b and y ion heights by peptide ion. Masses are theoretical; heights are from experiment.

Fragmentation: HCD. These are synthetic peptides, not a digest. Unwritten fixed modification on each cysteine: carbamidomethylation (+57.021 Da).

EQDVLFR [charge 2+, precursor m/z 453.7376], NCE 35
175.119 45 y1
258.108 3 b2
322.187 60 y2
373.135 2 b3
435.271 100 y3
534.340 46 y4
649.367 83 y5
777.425 3 y6

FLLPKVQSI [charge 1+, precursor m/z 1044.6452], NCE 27
347.193 2 y3
374.244 2 b3
446.261 1 y4
574.356 3 y5
599.392 5 b5
671.409 100 y6
698.460 46 b6
784.493 16 y7
826.519 24 b7
913.551 11 b8

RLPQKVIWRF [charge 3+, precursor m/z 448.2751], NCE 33
166.086 25 y1
248.156 2 b4^2
270.192 52 b2
311.179 2 y4^2
312.203 3 b5^2
322.187 6 y2
361.737 27 b6^2
367.245 6 b3
495.304 58 b4
508.267 39 y3
621.351 100 y4
623.399 32 b5
720.419 61 y5
848.514 12 y6

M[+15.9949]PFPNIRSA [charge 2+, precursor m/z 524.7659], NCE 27
177.087 1 y2
245.095 16 b2
329.188 9 y6^2
333.188 4 y3
392.164 28 b3
402.722 20 y7^2
436.726 2 b7^2
446.272 3 y4
451.248 9 y8^2
480.242 2 b8^2
560.315 6 y5
657.368 100 y6
804.436 21 y7
901.489 11 y8

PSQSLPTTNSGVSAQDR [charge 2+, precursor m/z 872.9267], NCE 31
175.119 5 y1
185.092 3 b2
313.151 12 b3
400.183 16 b4
418.204 1 y3
489.242 2 y4
513.267 6 b5
576.274 5 y5
616.797 5 y12^2
673.339 2 y13^2
675.342 1 y6
732.363 3 y7
819.396 5 y8
933.438 6 y9
1034.486 5 y10
1135.534 4 y11
1232.587 100 y12
1345.671 6 y13
1432.703 7 y14

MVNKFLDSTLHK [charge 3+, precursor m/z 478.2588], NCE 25
147.113 6 y1
231.116 18 b2
284.172 6 y2
293.171 9 y5^2
345.159 1 b3
350.685 5 y6^2
397.256 4 y3
407.227 3 y7^2
424.720 4 b7^2
473.254 5 b4
480.761 1 y8^2
498.303 5 y4
544.809 12 y9^2
585.336 17 y5
601.830 100 y10^2
620.323 9 b5
643.832 1 b11^2
651.364 74 y11^2
700.362 26 y6
733.407 3 b6
813.446 10 y7
848.433 4 b7
960.515 15 y8

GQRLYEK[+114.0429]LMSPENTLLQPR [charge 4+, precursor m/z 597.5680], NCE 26
175.119 3 y1
257.161 4 y4^2
272.172 16 y2
313.703 2 y5^2
342.188 3 b3
364.227 2 y6^2
374.193 2 b6^2
400.230 26 y3
421.248 9 y7^2
455.272 3 b4
473.247 2 b11^3
495.262 11 b7^2
513.314 100 y4
534.296 5 y9^2
551.804 13 b8^2
554.275 4 b13^3
577.812 3 y10^2
587.958 11 b14^3
617.324 14 b9^2
618.336 9 b5
626.398 29 y5
643.332 2 y11^2
660.840 12 b10^2
699.874 1 y12^2
709.366 4 b11^2
727.446 9 y6
747.378 11 b6
773.888 14 b12^2
830.909 19 b13^2
841.489 7 y7
881.433 36 b14^2
937.975 9 b15^2
989.516 3 b7
994.517 2 b16^2
1233.641 3 b9
1320.673 4 b10

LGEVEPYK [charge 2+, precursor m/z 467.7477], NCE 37
147.113 15 y1
171.113 16 b2
300.155 6 b3
310.176 21 y2
407.229 100 y3
536.271 7 y4
635.340 8 y5
764.383 5 y6
821.404 27 y7

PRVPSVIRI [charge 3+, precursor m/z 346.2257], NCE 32
132.102 12 y1
177.118 4 b3^2
225.645 5 b4^2
254.161 100 b2
269.161 5 b5^2
288.203 75 y2
342.724 3 y6^2
353.230 69 b3
401.287 86 y3
470.309 7 y8^2
500.355 40 y4
537.314 42 b5
587.388 41 y5
636.383 3 b6
684.440 7 y6

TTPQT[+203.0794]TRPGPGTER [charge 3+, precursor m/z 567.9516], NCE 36
175.119 5 y1
203.103 2 b2
485.757 1 y9^2
713.358 7 y7
750.376 100 y12^2